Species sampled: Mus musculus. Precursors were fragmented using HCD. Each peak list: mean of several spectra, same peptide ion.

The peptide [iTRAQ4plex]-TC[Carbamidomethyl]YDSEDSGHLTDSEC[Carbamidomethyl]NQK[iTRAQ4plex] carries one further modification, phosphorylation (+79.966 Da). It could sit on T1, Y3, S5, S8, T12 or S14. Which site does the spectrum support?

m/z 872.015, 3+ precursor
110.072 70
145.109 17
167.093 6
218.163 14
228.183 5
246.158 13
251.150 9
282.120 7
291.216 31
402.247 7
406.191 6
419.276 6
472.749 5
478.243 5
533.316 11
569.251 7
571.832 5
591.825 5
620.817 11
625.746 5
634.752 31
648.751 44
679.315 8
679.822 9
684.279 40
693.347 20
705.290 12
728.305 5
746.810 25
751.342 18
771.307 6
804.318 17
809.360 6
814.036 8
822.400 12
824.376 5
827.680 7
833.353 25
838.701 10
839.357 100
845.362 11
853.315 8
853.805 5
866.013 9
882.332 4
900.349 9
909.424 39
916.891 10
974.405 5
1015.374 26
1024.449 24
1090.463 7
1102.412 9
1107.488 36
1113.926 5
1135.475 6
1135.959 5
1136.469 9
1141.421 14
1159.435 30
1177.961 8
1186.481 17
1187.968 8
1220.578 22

The fragment evidence, b13 2+ at 853.315, y6 at 909.424 and y7 at 1024.449, agrees with T12 but not with S14. On the basis of b10 2+ at 648.751, b11 2+ at 705.290 and b9 at 1159.435, the site that fits is T12, not S8. For b10 2+ at 648.751, b7 at 1015.374 and b9 at 1159.435, T12 gives a match and placement on S5 gives none. Site = T12; peptide = [iTRAQ4plex]-TC[Carbamidomethyl]YDSEDSGHLT[Phospho]DSEC[Carbamidomethyl]NQK[iTRAQ4plex].

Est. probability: 99%
Peaks accounted for:
  110.072 imm H
  145.109 intact tag
  218.163 a1
  246.158 b1
  251.150 internal HL
  282.120 internal SGH
  291.216 y1
  402.247 y2-NH3
  406.191 b2
  419.276 y2
  533.316 y3
  569.251 b3
  648.751 b10 2+
  679.315 y10-H3PO4 2+
  679.822 y10-H3PO4 2+ isotope
  684.279 b4
  693.347 y4
  705.290 b11 2+
  728.305 y10 2+
  746.810 b12-H3PO4 2+
  751.342 y12-H3PO4 2+
  771.307 b5
  804.318 b13-H3PO4 2+
  822.400 y5
  839.357 p-H3PO4 3+
  853.315 b13 2+
  853.805 b13 2+ isotope
  866.013 p-H2O 3+
  882.332 b6-H2O
  900.349 b6
  909.424 y6
  916.891 y15-H3PO4 2+
  974.405 y16-H3PO4 2+
  1015.374 b7
  1024.449 y7
  1102.412 b8
  1107.488 y8-H3PO4
  1135.959 y18-H3PO4 2+
  1136.469 y18-H3PO4 2+ isotope
  1141.421 b9-H2O
  1159.435 b9
  1220.578 y9-H3PO4